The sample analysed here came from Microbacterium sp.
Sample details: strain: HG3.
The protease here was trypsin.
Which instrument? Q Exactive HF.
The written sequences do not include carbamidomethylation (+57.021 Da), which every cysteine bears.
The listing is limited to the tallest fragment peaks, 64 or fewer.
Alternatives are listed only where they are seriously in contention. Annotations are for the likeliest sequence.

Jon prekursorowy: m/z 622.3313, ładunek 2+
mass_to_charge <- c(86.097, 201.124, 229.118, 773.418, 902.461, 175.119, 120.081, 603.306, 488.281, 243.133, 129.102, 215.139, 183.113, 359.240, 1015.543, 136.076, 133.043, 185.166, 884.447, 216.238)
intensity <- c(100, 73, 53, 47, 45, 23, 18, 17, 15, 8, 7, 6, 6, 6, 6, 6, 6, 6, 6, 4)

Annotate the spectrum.
175.119 y1
359.240 y3
488.281 y4
603.306 y5
773.418 y7
902.461 y8
1015.543 y9
229.118 b2
884.447 y8-H2O
201.124 a2
215.139 int. LE-CO
243.133 int. LE
86.097 immonium L/I

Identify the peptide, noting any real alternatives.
{"DLLEGIDEAIR": "confident"}

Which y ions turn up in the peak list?
y1, y3, y4, y5, y7, y8 and y9.

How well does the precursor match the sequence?
m/z (calc) = 622.3301; error = +2.0 ppm.

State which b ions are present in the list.
b2.